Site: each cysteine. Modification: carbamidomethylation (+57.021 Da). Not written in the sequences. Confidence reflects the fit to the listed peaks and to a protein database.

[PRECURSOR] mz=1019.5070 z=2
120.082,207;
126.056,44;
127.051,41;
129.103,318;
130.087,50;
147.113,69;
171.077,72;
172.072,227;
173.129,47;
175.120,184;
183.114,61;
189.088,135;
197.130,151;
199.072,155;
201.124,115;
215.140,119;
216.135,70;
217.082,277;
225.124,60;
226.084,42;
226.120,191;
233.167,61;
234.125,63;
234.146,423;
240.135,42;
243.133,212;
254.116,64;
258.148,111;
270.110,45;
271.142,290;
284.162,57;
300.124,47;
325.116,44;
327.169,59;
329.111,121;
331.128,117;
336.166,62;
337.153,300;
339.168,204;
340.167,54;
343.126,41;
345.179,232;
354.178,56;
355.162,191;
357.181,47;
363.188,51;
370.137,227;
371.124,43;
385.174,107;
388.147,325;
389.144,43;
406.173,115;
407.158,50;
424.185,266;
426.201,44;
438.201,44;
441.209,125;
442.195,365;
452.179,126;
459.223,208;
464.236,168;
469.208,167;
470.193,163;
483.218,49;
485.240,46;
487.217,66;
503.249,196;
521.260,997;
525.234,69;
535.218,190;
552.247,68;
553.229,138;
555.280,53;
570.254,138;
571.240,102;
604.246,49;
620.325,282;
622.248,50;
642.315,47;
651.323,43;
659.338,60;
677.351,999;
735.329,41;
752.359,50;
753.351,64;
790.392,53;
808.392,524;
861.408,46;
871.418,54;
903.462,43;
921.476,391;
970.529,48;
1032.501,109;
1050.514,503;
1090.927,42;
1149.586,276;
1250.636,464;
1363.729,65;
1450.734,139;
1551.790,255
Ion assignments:
147.11 → y1 +K
234.15 → y2 +S
363.19 → y3 +E
464.24 → y4 +T
521.26 → y5 +G
620.33 → y6 +V
677.35 → y7 +G
808.39 → y8 +M
921.48 → y9 +L
1050.51 → y10 +E
1149.59 → y11 +V
1250.64 → y12 +T
1363.73 → y13 +L
1450.73 → y14 +S
1551.79 → y15 +T
217.08 → b2 +SE
331.13 → b3 +N
388.15 → b4 +G
487.22 → b5 +V
129.10 → y1-H2O
130.09 → y1-NH3
216.14 → y2-H2O
345.18 → y3-H2O
503.25 → y5-H2O
659.34 → y7-H2O
790.39 → y8-H2O
903.46 → y9-H2O
1032.50 → y10-H2O
199.07 → b2-H2O
370.14 → b4-H2O
371.12 → b4-NH3
469.21 → b5-H2O
470.19 → b5-NH3
570.25 → b6-H2O
571.24 → b6-NH3
871.42 → b9-H2O
189.09 → a2
459.22 → a5
172.07 → internal NG
173.13 → internal VT-CO
183.11 → internal VT-H2O
197.13 → internal LT-H2O
201.12 → internal VT
215.14 → internal LT
225.12 → internal EL-H2O
240.14 → internal GVT-H2O
243.13 → internal EL
258.15 → internal GVT
271.14 → internal NGV
Best match: SENGVTSLTVELMGVGTESK (99%)
Modified residues: none
Molecular formula: C84H144N22O34S
Calculated monoisotopic mass: 2036.9936 Da
Precursor error: +2.9 ppm
Explained intensity: 69%
From protein: Centrosomal protein of 76 kDa (CEP76, Q8TAP6)
Organism: Homo sapiens
Observed mass: 2036.999 Da

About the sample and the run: The sample analysed here came from Homo sapiens. Method used for fragmentation: HCD.